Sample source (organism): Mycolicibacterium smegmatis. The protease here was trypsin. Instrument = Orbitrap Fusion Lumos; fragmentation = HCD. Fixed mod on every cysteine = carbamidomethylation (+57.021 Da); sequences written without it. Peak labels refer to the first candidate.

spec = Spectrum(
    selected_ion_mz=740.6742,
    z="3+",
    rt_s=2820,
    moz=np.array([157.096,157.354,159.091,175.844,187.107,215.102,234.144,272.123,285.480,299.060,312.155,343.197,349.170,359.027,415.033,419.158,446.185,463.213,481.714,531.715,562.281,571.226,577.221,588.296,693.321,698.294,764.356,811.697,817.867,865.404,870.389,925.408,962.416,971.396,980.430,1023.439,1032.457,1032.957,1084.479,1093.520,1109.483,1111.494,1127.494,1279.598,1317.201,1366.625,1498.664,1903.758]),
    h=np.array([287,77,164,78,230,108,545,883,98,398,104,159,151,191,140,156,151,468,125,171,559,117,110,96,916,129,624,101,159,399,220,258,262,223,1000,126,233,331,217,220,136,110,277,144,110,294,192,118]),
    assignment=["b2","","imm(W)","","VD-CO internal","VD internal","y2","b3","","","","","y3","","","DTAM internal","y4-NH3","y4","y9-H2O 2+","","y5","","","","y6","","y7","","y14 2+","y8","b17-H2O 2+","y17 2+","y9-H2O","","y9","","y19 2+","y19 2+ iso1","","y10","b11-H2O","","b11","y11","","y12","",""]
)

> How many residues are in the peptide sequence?
Residues: 21.

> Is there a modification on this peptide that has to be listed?
None to report.

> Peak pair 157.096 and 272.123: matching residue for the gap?
The spacing comes out at 115.027. That corresponds to aspartate (D), residue mass 115.027.

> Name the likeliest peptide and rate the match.
* GVDVGSAHMSWIDTAMVNDSK 0.99

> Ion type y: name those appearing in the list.
y2, y3, y4, y5, y6, y7, y8, y9, y10, y11, y12, y14, y17 and y19.

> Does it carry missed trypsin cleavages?
None present.